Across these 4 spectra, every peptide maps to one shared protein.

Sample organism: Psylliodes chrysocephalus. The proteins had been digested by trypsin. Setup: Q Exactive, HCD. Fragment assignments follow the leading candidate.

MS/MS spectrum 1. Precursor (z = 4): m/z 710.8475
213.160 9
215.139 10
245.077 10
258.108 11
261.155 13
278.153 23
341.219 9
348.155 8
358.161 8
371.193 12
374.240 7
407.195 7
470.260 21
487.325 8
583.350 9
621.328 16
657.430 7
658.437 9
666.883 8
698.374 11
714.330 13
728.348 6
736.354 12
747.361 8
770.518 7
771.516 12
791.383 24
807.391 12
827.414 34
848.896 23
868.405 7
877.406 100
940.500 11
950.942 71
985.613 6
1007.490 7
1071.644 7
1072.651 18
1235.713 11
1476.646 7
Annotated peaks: b2 = 213.16; TL internal = 215.14; DE internal = 245.08; QE internal = 258.11; y2 = 278.15; b3 = 341.22; EID internal = 358.16; IQE internal = 371.19; y3 = 407.20; b4 = 470.26; b5 = 583.35; y5 = 621.33; b6 = 698.37; y6 = 736.35; y14^2 = 791.38; y7 = 807.39; b7 = 827.41; y15^2 = 848.90; y16-18^2 = 868.41; y16^2 = 877.41; b8 = 940.50; y17^2 = 950.94; y18^2 = 1007.49
What it could be:
* VIQEIDEIFGDSDRPATFADTLEMK, probability 99%

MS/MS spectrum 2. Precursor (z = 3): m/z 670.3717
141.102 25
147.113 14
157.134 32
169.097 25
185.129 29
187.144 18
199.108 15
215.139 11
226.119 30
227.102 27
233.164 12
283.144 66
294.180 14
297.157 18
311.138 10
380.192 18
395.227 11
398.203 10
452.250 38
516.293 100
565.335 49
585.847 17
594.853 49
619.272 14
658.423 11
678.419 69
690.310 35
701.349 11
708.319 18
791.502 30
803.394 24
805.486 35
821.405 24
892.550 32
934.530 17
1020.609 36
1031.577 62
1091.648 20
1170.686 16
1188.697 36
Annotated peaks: PA-28 internal = 141.10; y1 = 147.11; a2 = 157.13; PA internal = 169.10; b2 = 185.13; TL-28 internal = 187.14; TL internal = 215.14; PAG internal = 226.12; y2 = 294.18; PAGA internal = 297.16; y3 = 395.23; PAGAT internal = 398.20; y4 = 452.25; y5 = 565.34; y12-18^2 = 585.85; y12^2 = 594.85; y6 = 678.42; b7-18 = 690.31; b7 = 708.32; y7 = 791.50; b8-18 = 803.39; b8 = 821.41; y8 = 892.55; y10 = 1020.61; y11 = 1091.65; y12-18 = 1170.69; y12 = 1188.70
What it could be:
* LASGDYTLPAGATIIIGTFK, probability 99%

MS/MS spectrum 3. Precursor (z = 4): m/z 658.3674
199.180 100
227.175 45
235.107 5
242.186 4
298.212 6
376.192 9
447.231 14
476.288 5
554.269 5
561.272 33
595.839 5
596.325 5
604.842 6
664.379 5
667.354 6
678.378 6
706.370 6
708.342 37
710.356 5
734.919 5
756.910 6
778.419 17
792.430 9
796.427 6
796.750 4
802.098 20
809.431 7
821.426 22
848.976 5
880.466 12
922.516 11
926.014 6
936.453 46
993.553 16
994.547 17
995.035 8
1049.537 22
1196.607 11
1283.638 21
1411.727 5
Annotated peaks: a2 = 199.18; b2 = 227.18; SF internal = 235.11; LK internal = 242.19; b3 = 298.21; y3 = 376.19; y4 = 447.23; LKSF internal = 476.29; y5 = 561.27; y12^2 = 706.37; y6 = 708.34; y20^3 = 778.42; y21^3 = 802.10; y7 = 821.43; y16^2 = 926.01; y8 = 936.45; y17^2 = 994.55; y9 = 1049.54; y10 = 1196.61; y11 = 1283.64; y12 = 1411.73
What it could be:
* LIAPTFHLNVLKSFIDLFNANSR, probability 99%

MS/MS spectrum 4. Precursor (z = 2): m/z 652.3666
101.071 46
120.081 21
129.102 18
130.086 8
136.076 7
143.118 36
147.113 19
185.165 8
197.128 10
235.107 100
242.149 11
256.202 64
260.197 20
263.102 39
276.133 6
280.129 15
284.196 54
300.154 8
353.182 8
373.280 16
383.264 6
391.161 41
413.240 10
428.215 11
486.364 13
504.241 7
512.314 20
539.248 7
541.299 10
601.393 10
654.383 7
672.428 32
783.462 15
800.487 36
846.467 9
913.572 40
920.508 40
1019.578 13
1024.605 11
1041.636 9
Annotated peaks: immonium Q = 101.07; immonium F = 120.08; y1-18 = 129.10; y1-17 = 130.09; y1 = 147.11; a2 = 235.11; QL internal = 242.15; y2 = 260.20; b2 = 263.10; FQ internal = 276.13; ADI internal = 300.15; y3 = 373.28; b3 = 391.16; ADII internal = 413.24; LQAD internal = 428.22; y4 = 486.36; b4 = 504.24; y9-18^2 = 512.31; y5 = 601.39; y6 = 672.43; y7-17 = 783.46; y7 = 800.49; y8 = 913.57; y9-17 = 1024.61; y9 = 1041.64
What it could be:
* DFQLQADIILK, probability 99%

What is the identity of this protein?
Cytochrome P450 (PSYICH_LOCUS5171, A0A9P0CLY5).

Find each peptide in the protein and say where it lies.
LIAPTFHLNVLKSFIDLFNANSR (148-170), VIQEIDEIFGDSDRPATFADTLEMK (388-412), LASGDYTLPAGATIIIGTFK (441-460), DFQLQADIILK (533-543).

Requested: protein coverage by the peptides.
Together they cover 79 out of 561 residues (14%).